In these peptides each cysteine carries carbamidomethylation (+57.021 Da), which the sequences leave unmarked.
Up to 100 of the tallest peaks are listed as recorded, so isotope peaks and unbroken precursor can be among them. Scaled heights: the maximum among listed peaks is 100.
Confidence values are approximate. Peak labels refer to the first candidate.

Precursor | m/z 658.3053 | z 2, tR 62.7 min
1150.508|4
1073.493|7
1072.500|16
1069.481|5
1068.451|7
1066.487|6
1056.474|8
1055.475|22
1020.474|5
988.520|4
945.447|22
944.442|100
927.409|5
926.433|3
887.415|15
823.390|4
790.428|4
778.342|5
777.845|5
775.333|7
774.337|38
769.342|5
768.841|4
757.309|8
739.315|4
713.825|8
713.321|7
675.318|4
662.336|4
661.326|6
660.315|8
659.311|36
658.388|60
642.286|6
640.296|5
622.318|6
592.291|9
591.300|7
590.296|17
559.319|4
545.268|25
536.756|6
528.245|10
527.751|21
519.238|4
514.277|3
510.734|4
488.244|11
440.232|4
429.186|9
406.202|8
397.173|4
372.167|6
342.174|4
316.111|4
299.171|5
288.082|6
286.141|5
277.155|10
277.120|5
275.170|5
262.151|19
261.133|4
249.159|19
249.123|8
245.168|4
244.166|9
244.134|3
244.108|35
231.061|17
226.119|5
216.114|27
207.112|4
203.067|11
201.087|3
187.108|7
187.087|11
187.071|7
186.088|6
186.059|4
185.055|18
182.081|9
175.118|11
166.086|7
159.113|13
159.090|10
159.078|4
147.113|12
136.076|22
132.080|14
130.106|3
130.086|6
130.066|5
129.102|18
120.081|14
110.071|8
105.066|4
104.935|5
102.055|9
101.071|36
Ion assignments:
175.118: y1 +R
262.151: y2 +S
488.244: y4 +PE
545.268: y5 +G
774.337: y7 +DN
887.415: y8 +L
944.442: y9 +G
1072.500: y10 +Q
536.756: y10²⁺
244.108: b2 +GW
372.167: b3 +Q
429.186: b4 +G
528.245: y5-NH3
642.286: y6-NH3
757.309: y7-NH3
926.433: y9-H2O
927.409: y9-NH3
1055.475: y10-NH3
527.751: y10-H2O²⁺
216.114: a2
186.088: int. QG
286.141: int. GLD
299.171: int. QGL
101.071: imm. Q
102.055: imm. E
159.090: imm. W
775.333: y7 isotope
945.447: y9 isotope
1056.474: y10-NH3 isotope
Leading candidate: GWQGLDNGPESR
Estimated confidence: 0.99
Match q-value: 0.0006 | Measured neutral mass: 1314.596 Da | Cleavage: one end was not made by the enzyme

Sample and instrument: Digestion: trypsin. Method used for fragmentation: HCD.